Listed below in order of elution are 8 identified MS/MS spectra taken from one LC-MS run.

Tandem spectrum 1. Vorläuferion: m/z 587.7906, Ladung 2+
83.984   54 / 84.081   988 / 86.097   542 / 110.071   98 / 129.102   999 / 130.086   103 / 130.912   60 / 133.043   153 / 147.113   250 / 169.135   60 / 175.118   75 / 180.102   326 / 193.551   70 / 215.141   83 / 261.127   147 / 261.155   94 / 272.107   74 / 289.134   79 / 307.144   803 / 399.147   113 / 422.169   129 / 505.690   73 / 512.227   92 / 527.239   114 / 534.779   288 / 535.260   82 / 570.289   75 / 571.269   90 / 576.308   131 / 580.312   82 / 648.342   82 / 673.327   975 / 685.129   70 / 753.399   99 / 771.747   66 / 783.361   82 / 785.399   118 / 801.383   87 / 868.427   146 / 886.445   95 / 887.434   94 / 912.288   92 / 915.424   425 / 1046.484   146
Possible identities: {"KC(cam)THILDC(cam)K": "near certain"}
Modified residues: carbamidomethylation on C2 and carbamidomethylation on C8; Elemental formula: C48H83N15O15S2; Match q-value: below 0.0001
Explained peaks: 147.113 = y(1) +K; 307.144 = y(2) +C(cam); 422.169 = y(3) +D; 535.260 = y(4) +L; 648.342 = y(5) +I; 785.399 = y(6) +H; 886.445 = y(7) +T; 1046.484 = y(8) +C(cam); 289.134 = b(2) +KC(cam); 527.239 = b(4) +TH; 753.399 = b(6) +IL; 868.427 = b(7) +D; 129.102 = y(1)-18; 130.086 = y(1)-17; 272.107 = b(2)-17; 399.147 = int C(cam)TH; 512.227 = int C(cam)THI; 84.081 = immonium K-17; 86.097 = immonium L/I; 110.071 = immonium H; 133.043 = immonium C(cam)

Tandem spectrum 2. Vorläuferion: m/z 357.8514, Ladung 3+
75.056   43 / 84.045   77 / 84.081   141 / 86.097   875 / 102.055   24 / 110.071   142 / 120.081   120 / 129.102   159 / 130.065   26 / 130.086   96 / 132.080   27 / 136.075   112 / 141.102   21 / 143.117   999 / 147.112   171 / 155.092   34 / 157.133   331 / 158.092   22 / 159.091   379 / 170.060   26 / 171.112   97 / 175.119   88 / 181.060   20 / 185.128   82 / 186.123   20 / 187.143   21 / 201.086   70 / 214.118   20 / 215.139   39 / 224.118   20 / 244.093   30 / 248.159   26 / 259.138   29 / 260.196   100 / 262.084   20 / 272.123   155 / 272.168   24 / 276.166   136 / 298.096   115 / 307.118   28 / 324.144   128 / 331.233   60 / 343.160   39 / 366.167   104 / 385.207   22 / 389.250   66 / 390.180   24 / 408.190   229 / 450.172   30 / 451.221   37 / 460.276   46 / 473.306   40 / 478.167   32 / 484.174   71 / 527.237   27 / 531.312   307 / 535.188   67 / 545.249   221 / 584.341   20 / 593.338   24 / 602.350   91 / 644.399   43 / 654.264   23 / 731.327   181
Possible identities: {"AVGIWHC(cam)TK": "near certain"}
Modified residues: carbamidomethylation on C7; Elemental formula: C48H74N14O12S; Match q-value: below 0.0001
Explained peaks: 147.112 = y(1) +K; 248.159 = y(2) +T; 408.190 = y(3) +C(cam); 545.249 = y(4) +H; 731.327 = y(5) +W; 366.167 = y(5)^2; 451.221 = y(7)^2 +GI; 171.112 = b(2) +AV; 129.102 = y(1)-18; 130.086 = y(1)-17; 390.180 = y(3)-18; 527.237 = y(4)-18; 143.117 = a(2); 262.084 = int C(cam)T; 298.096 = int HC(cam); 324.144 = int WH; 484.174 = int WHC(cam); 84.081 = immonium K-17; 86.097 = immonium L/I; 110.071 = immonium H; 159.091 = immonium W

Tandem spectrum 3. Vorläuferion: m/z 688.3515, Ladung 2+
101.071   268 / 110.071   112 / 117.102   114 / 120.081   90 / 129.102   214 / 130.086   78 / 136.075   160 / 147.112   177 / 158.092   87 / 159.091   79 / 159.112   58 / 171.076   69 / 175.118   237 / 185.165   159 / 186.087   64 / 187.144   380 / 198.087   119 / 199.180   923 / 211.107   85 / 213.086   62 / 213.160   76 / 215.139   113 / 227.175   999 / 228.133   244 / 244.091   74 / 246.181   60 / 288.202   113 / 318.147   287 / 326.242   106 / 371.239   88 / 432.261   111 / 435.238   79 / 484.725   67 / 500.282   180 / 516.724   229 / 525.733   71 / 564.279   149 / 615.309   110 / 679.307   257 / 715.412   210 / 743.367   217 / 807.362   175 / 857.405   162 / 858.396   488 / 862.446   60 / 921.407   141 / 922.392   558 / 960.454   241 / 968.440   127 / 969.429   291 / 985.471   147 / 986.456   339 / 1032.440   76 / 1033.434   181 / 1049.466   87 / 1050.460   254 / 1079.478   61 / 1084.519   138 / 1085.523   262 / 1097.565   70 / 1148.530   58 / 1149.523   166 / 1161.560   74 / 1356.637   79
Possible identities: {"LLVQNQDEM(ox)LR at M+1": "very likely"}
Modified residues: oxidation on M9; Elemental formula: C57H99N17O20S
Explained peaks: 175.118 = y(1) +R; 288.202 = y(2) +L; 435.238 = y(3) +M(ox); 564.279 = y(4) +E; 679.307 = y(5) +D; 807.362 = y(6) +Q; 921.407 = y(7) +N; 1049.466 = y(8) +Q; 1148.530 = y(9) +V; 227.175 = b(2) +LL; 326.242 = b(3) +V; 158.092 = y(1)-17; 371.239 = y(3)-64; 500.282 = y(4)-64; 615.309 = y(5)-64; 743.367 = y(6)-64; 857.405 = y(7)-64; 985.471 = y(8)-64; 1032.440 = y(8)-17; 516.724 = y(8)-17^2; 199.180 = a(2); 101.071 = immonium Q

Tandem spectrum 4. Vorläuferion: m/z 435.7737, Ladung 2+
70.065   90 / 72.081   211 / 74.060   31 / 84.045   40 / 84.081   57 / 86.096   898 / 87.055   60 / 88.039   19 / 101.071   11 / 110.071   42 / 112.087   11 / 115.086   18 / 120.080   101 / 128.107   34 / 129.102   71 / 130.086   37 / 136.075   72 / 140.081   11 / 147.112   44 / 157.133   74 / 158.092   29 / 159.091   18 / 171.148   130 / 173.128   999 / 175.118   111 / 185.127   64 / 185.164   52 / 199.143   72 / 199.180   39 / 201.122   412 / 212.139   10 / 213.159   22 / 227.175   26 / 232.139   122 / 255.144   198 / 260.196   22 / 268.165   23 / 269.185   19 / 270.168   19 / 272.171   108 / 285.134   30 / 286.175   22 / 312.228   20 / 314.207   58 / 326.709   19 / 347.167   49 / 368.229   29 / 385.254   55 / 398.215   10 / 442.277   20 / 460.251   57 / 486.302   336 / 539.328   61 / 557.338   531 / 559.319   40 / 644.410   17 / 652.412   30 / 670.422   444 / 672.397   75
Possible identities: {"SLLATLPR": "near certain"}
Modified residues: none; Elemental formula: C39H71N11O11; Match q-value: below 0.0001
Explained peaks: 175.118 = y(1) +R; 272.171 = y(2) +P; 385.254 = y(3) +L; 557.338 = y(5) +AT; 670.422 = y(6) +L; 201.122 = b(2) +SL; 314.207 = b(3) +L; 158.092 = y(1)-17; 255.144 = y(2)-17; 368.229 = y(3)-17; 539.328 = y(5)-18; 270.168 = y(5)-18^2; 652.412 = y(6)-18; 326.709 = y(6)-18^2; 173.128 = a(2); 157.133 = int LA-28; 185.127 = int LA; 199.180 = int LL-28; 227.175 = int LL; 268.165 = int LAT-18; 286.175 = int LAT; 70.065 = immonium P; 74.060 = immonium T; 86.096 = immonium L/I; 112.087 = immonium R-17

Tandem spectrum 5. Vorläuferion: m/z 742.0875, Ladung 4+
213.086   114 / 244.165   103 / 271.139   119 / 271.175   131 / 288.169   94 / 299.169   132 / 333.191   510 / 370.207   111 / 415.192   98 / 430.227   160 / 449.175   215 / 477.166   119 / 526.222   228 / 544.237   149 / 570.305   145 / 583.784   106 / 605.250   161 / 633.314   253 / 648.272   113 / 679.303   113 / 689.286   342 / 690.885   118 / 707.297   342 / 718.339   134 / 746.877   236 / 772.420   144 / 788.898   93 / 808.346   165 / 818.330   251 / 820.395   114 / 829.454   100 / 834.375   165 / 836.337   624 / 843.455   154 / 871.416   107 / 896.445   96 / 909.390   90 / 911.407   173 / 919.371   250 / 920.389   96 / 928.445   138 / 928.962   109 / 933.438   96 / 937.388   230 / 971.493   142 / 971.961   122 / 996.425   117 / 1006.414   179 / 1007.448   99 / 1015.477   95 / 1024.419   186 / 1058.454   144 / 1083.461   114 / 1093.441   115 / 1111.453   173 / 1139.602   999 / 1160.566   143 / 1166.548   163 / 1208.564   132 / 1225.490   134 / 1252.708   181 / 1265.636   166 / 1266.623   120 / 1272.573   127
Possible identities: {"EEREYETSSNTM(ox)NIVSDRDNFVWK": "near certain"}
Modified residues: oxidation on M12; Elemental formula: C125H189N35O47S; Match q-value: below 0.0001
Explained peaks: 333.191 = y(2) +WK; 1166.548 = y(9); 583.784 = y(9)^2; 1265.636 = y(10) +V; 633.314 = y(10)^2; 746.877 = y(12)^2 +NI; 820.395 = y(13)^2 +M(ox); 415.192 = b(3) +EER; 544.237 = b(4) +E; 707.297 = b(5) +Y; 836.337 = b(6) +E; 937.388 = b(7) +T; 1024.419 = b(8) +S; 1111.453 = b(9) +S; 1225.490 = b(10) +N; 526.222 = b(4)-18; 689.286 = b(5)-18; 818.330 = b(6)-18; 919.371 = b(7)-18; 1006.414 = b(8)-18; 1093.441 = b(9)-18; 679.303 = a(5); 808.346 = a(6); 909.390 = a(7); 996.425 = a(8); 1083.461 = a(9)

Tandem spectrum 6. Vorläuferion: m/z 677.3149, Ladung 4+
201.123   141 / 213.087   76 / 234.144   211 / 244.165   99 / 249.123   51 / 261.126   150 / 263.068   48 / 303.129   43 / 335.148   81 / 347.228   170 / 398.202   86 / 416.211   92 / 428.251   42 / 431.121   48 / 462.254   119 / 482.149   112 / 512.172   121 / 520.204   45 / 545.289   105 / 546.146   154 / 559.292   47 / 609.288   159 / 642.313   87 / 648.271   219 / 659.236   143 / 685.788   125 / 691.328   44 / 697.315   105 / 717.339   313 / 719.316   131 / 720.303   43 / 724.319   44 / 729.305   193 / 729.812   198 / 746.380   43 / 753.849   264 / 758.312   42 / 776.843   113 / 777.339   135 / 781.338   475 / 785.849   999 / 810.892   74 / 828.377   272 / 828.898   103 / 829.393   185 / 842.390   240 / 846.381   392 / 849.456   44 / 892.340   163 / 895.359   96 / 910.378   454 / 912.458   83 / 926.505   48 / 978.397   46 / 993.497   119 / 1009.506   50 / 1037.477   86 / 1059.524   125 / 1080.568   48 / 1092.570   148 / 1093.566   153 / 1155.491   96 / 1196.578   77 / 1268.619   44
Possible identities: {"ISNTLM(ox)HVFHSDGDLIEGDM(ox)DLSK": "near certain"}
Modified residues: oxidation on M6 and oxidation on M20; Elemental formula: C114H180N30O42S2; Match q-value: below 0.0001
Explained peaks: 234.144 = y(2) +SK; 347.228 = y(3) +L; 462.254 = y(4) +D; 609.288 = y(5) +M(ox); 724.319 = y(6) +D; 781.338 = y(7) +G; 910.378 = y(8) +E; 201.123 = b(2) +IS; 416.211 = b(4) +NT; 912.458 = b(8); 1059.524 = b(9) +F; 1196.578 = b(10) +H; 642.313 = b(11)^2 +S; 785.849 = b(14)^2 +DGD; 842.390 = b(15)^2 +L; 545.289 = y(5)-64; 717.339 = y(7)-64; 846.381 = y(8)-64; 398.202 = b(4)-18; 776.843 = b(14)-18^2; 777.339 = b(14)-17^2; 261.126 = int LM(ox); 263.068 = int DM(ox); 303.129 = int SNT

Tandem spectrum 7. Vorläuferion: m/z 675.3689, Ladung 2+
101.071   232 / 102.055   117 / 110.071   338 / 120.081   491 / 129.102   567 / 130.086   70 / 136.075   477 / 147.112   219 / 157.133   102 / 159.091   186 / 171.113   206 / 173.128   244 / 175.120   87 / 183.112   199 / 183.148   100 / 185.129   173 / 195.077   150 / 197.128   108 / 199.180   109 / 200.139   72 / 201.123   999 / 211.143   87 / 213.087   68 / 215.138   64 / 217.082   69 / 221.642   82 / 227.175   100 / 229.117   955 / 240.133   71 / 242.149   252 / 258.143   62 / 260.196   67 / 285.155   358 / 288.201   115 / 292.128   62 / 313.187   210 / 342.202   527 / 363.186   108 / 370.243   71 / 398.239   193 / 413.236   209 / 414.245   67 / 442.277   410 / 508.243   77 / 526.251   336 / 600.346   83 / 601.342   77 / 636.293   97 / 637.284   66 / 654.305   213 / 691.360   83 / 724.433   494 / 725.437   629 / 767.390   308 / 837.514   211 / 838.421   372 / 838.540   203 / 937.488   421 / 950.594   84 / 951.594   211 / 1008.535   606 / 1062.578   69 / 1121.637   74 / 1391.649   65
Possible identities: {"DLIAVAIQYSEK": "near certain"}
Modified residues: none; Elemental formula: C61H100N14O20; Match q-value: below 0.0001
Explained peaks: 147.112 = y(1) +K; 363.186 = y(3) +SE; 526.251 = y(4) +Y; 654.305 = y(5) +Q; 767.390 = y(6) +I; 838.421 = y(7) +A; 937.488 = y(8) +V; 1008.535 = y(9) +A; 1121.637 = y(10) +I; 229.117 = b(2) +DL; 342.202 = b(3) +I; 413.236 = b(4) +A; 129.102 = y(1)-18; 130.086 = y(1)-17; 258.143 = y(2)-18; 508.243 = y(4)-18; 636.293 = y(5)-18; 637.284 = y(5)-17; 201.123 = a(2); 157.133 = int IA-28; 171.113 = int AV; 185.129 = int IA; 199.180 = int LI-28; 217.082 = int SE; 227.175 = int LI; 242.149 = int IQ; 292.128 = int QY; 313.187 = int AIQ; 101.071 = immonium Q; 102.055 = immonium E; 136.075 = immonium Y

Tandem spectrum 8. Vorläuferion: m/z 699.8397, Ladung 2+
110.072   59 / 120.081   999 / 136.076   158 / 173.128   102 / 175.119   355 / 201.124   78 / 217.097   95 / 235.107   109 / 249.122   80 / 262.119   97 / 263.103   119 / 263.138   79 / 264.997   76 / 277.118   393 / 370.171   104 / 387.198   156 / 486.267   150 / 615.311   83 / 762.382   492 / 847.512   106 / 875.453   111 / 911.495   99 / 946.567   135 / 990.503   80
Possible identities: {"FDFNLFEVPDR": "near certain"}
Modified residues: none; Elemental formula: C66H91N15O19; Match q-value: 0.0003
Explained peaks: 175.119 = y(1) +R; 387.198 = y(3) +PD; 486.267 = y(4) +V; 615.311 = y(5) +E; 762.382 = y(6) +F; 875.453 = y(7) +L; 263.103 = b(2) +FD; 370.171 = y(3)-17; 235.107 = a(2); 249.122 = int FE-28; 262.119 = int FN; 277.118 = int FE; 120.081 = immonium F

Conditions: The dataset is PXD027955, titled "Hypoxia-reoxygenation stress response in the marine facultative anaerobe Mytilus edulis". Sample source (organism): Mytilus edulis. The protein sample was treated with trypsin for digestion. Source instrument: Q Exactive.